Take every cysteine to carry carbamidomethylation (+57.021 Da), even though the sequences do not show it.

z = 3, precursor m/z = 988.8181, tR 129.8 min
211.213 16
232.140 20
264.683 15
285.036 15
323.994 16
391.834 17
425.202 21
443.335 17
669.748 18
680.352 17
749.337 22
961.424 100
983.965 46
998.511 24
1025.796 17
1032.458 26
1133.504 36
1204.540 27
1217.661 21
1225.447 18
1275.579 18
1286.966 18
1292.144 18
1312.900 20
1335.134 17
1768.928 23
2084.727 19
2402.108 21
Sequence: VNNLLDSLEPPTEPGLAATAPDSESVDGR, good
Modifications: none; Molecular formula: C125H202N34O49; Calculated mass: 2963.4360 Da; Error: -1.2 ppm; Intensity explained: 51%; Bonds covered: 8 of 28; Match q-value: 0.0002; Source protein: Trafficking from ER to golgi regulator (TFG, A0A671V126); Residues: 116-144; Protein's organism: Sparus aurata
Peak identities: 961.424 y9 | 983.965 y20(2+) | 1133.504 y11 | 1204.540 y12 | 1032.458 y10 | 998.511 b9 | 749.337 y7 | 425.202 int(EPPT) | 232.140 y2 | 1275.579 y13

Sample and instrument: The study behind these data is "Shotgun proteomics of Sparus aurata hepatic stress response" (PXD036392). Taxonomy: Sparus aurata. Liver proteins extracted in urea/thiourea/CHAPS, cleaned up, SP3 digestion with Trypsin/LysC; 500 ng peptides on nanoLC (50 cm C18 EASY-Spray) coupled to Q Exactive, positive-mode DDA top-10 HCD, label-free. Proteins were proteolysed with trypsin. The data come from Q Exactive.